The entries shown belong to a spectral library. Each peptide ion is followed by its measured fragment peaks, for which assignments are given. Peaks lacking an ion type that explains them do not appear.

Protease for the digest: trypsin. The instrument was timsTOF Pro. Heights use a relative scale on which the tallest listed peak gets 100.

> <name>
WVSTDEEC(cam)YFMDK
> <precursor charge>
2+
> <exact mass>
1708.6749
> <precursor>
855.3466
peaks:
258.1590	84 [a2+]
286.1532	17 [b2+]
393.1797	26 [y3+]
540.2462	44 [y4+]
660.2516	22 [y10-H2O++]
703.3116	49 [y5+]
847.3400	27 [b7+]
863.3425	37 [y6+]
992.3752	56 [y7+]
1121.4283	49 [y8+]
1236.4541	42 [y9+]
1424.5314	100 [y11+]
1523.6006	19 [y12+]
END
Estimated probability: 99%

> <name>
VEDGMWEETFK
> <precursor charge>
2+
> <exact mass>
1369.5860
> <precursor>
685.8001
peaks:
229.1190	6 [b2+]
302.0963	5 [EDG internal]
304.0930	8 [DGM internal]
318.1256	18 [MW internal]
395.2262	11 [y3+]
401.1665	5 [b4+]
524.2681	32 [y4+]
532.2054	5 [b5+]
653.3114	39 [y5+]
839.3896	73 [y6+]
847.3305	6 [b7+]
970.4370	17 [y7+]
1027.4531	28 [y8+]
1124.4584	6 [y9-H2O+]
1142.4795	100 [y9+]
1254.5093	5 [y10-NH3+]
1271.5173	14 [y10+]
1370.5858	15 [precursor+]
END
Estimated probability: 99%